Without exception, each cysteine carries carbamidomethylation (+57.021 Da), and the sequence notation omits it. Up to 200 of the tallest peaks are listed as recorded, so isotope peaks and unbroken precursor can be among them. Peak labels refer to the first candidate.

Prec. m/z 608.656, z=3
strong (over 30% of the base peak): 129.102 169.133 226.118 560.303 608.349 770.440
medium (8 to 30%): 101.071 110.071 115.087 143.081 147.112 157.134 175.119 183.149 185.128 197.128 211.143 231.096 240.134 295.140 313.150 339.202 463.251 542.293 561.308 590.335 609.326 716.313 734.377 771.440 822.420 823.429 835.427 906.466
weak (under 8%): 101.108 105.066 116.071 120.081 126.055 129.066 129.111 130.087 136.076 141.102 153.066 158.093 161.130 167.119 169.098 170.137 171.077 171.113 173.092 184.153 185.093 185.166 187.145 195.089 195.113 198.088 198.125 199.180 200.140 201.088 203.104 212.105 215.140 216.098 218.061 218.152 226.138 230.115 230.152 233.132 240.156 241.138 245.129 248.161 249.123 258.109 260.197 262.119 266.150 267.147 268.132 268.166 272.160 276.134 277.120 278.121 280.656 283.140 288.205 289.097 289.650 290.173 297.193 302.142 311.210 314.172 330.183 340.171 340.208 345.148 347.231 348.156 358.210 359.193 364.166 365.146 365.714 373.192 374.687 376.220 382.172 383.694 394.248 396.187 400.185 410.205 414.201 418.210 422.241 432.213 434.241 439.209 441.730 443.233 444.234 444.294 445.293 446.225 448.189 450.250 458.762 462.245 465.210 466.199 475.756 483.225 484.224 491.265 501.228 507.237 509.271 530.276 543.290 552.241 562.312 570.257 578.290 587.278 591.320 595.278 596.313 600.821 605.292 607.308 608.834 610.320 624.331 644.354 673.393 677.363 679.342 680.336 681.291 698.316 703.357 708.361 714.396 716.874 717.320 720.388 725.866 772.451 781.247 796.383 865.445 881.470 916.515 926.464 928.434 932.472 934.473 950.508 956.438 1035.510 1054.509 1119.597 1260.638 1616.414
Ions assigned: y1 +K (147.11) | y2 +T (248.16) | y3 +Q (376.22) | y4 +S (463.25) | y5 +P (560.30) | y5++ (280.66) | y6 +L (673.39) | y7 +P (770.44) | y12 (1260.64) | b2 +AA (143.08) | b3 +P (240.13) | b4 +V (339.20) | b10 (926.46) | b11 +Q (1054.51) | y1-H2O (129.10) | y1-NH3 (130.09) | y2-H2O (230.15) | y2-NH3++ (116.07) | y3-H2O (358.21) | y3-NH3 (359.19) | y4-NH3 (446.23) | y5-H2O (542.29) | y8-NH3 (881.47) | y14-H2O++ (734.38) | a2 (115.09) | a4 (311.21) | internal APV (268.17) | internal PQS-H2O (295.14) | internal PQS (313.15) | internal PQSS (400.19) | internal TSQP (414.20) | internal PVPQ (422.24) | internal PQSST (501.23) | internal PVPQS (509.27) | internal PLPSQT (624.33) | immonium Q (101.07) | immonium K (101.11) | b3 isotope (241.14) | b4 isotope (340.21) | y5 isotope (561.31) | y5 2nd isotope (562.31) | y7 isotope (771.44)
Shortlist:
1) AAPVPQSSTSQPLPSQTK (firm)
PTMs: none
Chemical formula: C78H130N22O28
Calculated mass: 1822.9425 Da
Matched intensity: 41%
Bonds covered: 12 of 17
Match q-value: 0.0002
Protein match: Cell division control protein 3 (NCU08297, V5IMG4)
Protein's organism: Neurospora crassa

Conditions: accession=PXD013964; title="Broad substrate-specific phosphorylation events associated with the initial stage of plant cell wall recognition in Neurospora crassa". Sample origin: Neurospora crassa. The sample: strain: FGSC 2489; genotype: wild type; medium: Vogel's salts, pre-grown on 2% sucrose; treatment: glucomannodextrins; dose: 2 mM; time: 2 minute. Digestion of the proteins employed trypsin. Note that the instrument was Q Exactive.